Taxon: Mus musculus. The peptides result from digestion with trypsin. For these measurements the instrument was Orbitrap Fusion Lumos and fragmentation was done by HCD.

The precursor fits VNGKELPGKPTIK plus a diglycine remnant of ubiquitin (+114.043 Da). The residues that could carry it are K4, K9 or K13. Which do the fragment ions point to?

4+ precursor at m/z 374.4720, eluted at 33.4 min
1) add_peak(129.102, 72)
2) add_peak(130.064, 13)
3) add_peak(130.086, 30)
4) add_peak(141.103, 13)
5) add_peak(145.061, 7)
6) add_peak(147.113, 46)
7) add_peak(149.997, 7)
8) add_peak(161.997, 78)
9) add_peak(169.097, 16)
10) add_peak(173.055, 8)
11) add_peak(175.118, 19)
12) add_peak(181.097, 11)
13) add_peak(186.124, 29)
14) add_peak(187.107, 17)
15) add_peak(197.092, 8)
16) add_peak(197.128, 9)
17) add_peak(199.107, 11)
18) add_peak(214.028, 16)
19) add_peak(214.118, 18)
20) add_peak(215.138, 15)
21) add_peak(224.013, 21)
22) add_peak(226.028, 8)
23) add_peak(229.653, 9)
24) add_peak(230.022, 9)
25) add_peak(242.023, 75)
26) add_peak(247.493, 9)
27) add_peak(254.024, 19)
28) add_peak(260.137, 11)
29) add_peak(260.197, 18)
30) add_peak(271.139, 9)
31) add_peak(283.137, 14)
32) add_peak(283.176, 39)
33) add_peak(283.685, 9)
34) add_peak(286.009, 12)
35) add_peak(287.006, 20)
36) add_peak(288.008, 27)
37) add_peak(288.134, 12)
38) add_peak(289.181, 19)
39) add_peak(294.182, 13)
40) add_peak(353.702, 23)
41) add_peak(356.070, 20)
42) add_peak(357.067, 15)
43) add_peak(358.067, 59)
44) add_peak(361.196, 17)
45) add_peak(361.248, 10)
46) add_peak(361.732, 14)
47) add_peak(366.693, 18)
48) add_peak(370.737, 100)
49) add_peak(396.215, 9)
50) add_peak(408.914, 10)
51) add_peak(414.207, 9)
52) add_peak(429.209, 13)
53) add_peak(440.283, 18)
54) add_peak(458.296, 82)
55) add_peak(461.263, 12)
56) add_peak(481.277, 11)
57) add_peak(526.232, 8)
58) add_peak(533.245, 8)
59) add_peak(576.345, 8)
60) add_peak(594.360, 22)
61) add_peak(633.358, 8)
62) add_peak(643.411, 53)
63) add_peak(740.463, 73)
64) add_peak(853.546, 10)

Judged by y7²⁺ at 370.737, y6 at 643.411 and y7 at 740.463, the fit is to K4 and not to K9. Take y7²⁺ at 370.737, y4 at 458.296 and y7 at 740.463: this evidence fits K4 and not K13. Position of the modification: K4. Written out: VNGK[GG]ELPGKPTIK.

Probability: 0.99
Fragment assignments:
129.102,y1-H2O
130.086,y1-NH3
147.113,y1
186.124,a2
197.092,b2-NH3
214.118,b2
229.653,y4²⁺
247.493,y7³⁺
260.197,y2
271.139,b3
283.176,int. PGK
361.248,y3
361.732,y7-H2O²⁺
370.737,y7²⁺
408.914,y10³⁺
414.207,int. NGK[GG]
429.209,int. GK[GG]E
440.283,y4-H2O
458.296,y4
481.277,int. PGKPT
594.360,int. PGKPTI
643.411,y6
740.463,y7
853.546,y8